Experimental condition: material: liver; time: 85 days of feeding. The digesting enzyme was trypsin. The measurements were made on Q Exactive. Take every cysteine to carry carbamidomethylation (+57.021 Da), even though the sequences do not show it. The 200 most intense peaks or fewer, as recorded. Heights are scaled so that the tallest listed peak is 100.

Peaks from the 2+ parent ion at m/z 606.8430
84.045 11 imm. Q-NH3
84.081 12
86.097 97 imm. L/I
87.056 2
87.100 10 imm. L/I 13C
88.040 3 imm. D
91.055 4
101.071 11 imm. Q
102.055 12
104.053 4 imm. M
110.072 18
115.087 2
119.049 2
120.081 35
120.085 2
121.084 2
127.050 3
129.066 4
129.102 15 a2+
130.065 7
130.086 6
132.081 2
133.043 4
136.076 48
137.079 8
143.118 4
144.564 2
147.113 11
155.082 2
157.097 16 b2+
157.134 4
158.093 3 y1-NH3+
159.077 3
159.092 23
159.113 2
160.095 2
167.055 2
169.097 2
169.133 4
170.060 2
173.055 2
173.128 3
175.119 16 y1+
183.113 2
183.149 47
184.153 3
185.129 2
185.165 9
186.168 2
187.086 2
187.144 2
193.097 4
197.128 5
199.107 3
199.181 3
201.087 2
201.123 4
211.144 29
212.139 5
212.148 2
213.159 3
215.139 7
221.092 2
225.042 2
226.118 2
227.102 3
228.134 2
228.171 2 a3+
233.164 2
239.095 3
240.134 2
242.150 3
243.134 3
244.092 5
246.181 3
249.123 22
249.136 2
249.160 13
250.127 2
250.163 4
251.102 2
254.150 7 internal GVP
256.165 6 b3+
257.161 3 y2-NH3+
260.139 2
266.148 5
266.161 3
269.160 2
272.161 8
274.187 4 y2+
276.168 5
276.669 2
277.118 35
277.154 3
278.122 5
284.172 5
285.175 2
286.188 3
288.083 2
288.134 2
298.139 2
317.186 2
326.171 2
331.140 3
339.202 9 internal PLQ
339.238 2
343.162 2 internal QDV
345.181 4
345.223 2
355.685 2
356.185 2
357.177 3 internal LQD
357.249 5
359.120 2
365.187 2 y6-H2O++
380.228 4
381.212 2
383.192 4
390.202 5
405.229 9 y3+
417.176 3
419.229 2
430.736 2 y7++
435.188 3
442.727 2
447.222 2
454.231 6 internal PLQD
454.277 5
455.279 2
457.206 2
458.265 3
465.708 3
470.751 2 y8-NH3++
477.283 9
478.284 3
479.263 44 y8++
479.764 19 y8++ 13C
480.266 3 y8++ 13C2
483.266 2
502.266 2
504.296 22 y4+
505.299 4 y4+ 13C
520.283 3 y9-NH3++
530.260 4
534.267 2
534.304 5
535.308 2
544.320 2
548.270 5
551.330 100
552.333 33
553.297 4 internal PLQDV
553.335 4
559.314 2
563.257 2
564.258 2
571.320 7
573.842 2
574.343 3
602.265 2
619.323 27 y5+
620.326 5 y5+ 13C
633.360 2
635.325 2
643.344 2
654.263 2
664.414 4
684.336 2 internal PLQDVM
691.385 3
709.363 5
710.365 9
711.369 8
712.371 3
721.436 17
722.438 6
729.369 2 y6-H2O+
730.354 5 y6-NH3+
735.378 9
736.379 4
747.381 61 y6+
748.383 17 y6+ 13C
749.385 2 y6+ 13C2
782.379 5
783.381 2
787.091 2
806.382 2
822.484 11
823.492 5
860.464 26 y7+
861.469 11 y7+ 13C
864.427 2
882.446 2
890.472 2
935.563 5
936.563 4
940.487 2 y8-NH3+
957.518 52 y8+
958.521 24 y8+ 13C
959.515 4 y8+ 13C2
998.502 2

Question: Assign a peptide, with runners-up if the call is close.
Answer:
- VGVPLQDVMVR: 0.99

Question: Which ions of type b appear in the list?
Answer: b2 and b3.